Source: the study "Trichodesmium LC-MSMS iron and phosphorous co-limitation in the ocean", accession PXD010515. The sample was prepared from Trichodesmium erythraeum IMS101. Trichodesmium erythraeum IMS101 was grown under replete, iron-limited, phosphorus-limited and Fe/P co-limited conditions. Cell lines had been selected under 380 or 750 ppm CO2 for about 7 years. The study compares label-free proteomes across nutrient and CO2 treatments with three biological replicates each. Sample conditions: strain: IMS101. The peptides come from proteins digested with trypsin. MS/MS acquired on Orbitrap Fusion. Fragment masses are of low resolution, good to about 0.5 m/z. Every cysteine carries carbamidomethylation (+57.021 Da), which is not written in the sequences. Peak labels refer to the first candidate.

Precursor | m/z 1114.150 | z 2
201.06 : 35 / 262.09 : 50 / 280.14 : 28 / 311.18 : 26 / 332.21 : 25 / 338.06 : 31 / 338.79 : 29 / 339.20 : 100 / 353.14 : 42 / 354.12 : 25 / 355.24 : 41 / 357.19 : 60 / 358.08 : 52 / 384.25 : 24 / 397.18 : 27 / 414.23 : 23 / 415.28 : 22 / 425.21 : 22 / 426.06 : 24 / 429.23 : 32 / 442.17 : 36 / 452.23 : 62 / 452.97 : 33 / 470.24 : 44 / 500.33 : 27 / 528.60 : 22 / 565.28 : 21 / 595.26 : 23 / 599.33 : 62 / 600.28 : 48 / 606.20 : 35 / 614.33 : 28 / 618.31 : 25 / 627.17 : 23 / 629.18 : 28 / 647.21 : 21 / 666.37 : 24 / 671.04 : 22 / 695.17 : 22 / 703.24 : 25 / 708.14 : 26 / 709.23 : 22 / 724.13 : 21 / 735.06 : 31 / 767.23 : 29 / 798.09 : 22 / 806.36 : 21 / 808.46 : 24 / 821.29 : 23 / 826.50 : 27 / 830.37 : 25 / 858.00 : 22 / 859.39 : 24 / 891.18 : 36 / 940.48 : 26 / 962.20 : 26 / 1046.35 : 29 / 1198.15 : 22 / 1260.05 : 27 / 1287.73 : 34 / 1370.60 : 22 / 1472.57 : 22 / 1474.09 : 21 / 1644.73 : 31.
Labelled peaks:
| m/z | ion |
|---|---|
| 618.31 | y5 |
| 1287.73 | y12 |
| 1644.73 | y15 |
| 201.06 | b2 |
| 357.19 | b4 |
| 470.24 | b5 |
| 940.48 | b9 |
| 339.20 | b4-18 |
| 452.23 | b5-18 |
| 565.28 | b6-18 |
Peptide candidates:
1. SIVGLIPLFAVAIIDSETLQK (prob. 90%)
Calculated monoisotopic mass: 2226.2875 Da | Explained intensity: 22% | Cleavages seen: 6 of 20 | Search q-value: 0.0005 | Organism: Trichodesmium erythraeum | Residues the ladder does not order: S1-I2, V3-G4, P7-F9, A10-S16, E17-K21